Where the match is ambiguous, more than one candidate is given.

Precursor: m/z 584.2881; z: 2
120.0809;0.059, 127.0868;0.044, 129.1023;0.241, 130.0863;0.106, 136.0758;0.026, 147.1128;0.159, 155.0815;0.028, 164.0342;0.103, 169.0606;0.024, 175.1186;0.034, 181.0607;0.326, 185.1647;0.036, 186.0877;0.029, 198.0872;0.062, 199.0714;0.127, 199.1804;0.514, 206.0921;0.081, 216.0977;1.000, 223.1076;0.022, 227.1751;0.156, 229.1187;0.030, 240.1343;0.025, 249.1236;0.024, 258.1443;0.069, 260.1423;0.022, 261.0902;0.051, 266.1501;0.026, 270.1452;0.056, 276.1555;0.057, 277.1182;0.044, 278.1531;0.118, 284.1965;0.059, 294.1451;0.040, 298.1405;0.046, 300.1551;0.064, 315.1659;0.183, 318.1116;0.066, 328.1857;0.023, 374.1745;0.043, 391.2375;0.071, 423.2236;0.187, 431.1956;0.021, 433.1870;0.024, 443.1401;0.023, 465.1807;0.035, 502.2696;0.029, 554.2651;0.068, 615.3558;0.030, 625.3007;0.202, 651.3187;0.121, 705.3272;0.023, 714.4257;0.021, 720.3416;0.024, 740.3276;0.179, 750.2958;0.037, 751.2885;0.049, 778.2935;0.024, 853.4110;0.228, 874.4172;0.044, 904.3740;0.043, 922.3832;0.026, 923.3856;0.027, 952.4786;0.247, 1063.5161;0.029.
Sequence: SQVLDAMFEK (prob. 0.99)
Theoretical neutral mass: 1166.5642 Da
Error: -2.2 ppm
Backbone bonds with an ion: 8 of 9
Protein match: cAMP-dependent protein kinase type II-beta regulatory subunit (PRKAR2B, P31323)
Taxon: Homo sapiens
Measured neutral mass: 1166.562 Da
Order not fixed by the main ion series: S1-Q2
Labelled peaks: 120.0809 is imm(F), 129.1023 is y1-18, 130.0863 is y1-17, 147.1128 is y1, 198.0872 is b2-18, 199.0714 is b2-17, 216.0977 is b2, 229.1187 is int LD, 249.1236 is int FE-28, 258.1443 is y2-18, 276.1555 is y2, 277.1182 is int FE, 298.1405 is b3-17, 300.1551 is int LDA, 315.1659 is b3, 318.1116 is int DAM, 328.1857 is int VLD, 423.2236 is y3, 431.1956 is int LDAM, 465.1807 is int DAMF, 554.2651 is y4, 625.3007 is y5, 740.3276 is y6, 853.4110 is y7, 874.4172 is b8-18, 952.4786 is y8, 1063.5161 is y9-17

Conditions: Species of origin: Homo sapiens. Fragmentation mode: HCD.